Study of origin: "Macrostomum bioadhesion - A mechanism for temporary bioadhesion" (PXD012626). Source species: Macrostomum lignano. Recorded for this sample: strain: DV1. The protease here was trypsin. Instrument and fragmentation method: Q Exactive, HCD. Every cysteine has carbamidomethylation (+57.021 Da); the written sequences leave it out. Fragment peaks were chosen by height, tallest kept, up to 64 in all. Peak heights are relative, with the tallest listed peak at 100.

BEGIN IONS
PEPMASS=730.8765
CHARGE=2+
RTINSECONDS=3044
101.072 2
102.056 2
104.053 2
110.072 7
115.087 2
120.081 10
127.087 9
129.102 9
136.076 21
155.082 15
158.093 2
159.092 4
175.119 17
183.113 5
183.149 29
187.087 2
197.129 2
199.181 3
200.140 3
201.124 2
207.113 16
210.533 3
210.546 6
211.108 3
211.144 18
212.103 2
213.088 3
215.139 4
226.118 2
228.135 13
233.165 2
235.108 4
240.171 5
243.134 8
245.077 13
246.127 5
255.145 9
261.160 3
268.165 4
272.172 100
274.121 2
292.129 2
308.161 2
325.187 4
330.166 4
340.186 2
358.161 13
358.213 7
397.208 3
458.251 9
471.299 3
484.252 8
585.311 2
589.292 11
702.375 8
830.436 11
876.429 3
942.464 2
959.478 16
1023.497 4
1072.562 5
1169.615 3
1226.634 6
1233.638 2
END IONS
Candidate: AYGPIEQIMWPR
How sure: 0.90
Molecular formula: C68H101N17O17S | Observed mass: 1459.738 Da | Order not shown by the fragments: A1-Y2
Ion assignments: 101.072: Imm-Q, 102.056: Imm-E, 104.053: Imm-M, 127.087: internal GP-CO, 136.076: Imm-Y, 155.082: internal GP, 158.093: y1-NH3, 159.092: Imm-W, 175.119: y1, 183.149: internal PI-CO, 207.113: a2, 211.144: internal PI, 215.139: internal IE-CO, 235.108: b2, 243.134: internal IE, 255.145: y2-NH3, 268.165: internal GPI, 272.172: y2, 274.121: b3-H2O, 292.129: b3, 340.186: internal PIE, 397.208: internal GPIE, 458.251: y3, 484.252: b5-H2O, 585.311: y9 2+, 589.292: y4, 702.375: y5, 830.436: y6, 959.478: y7, 1072.562: y8, 1169.615: y9, 1226.634: y10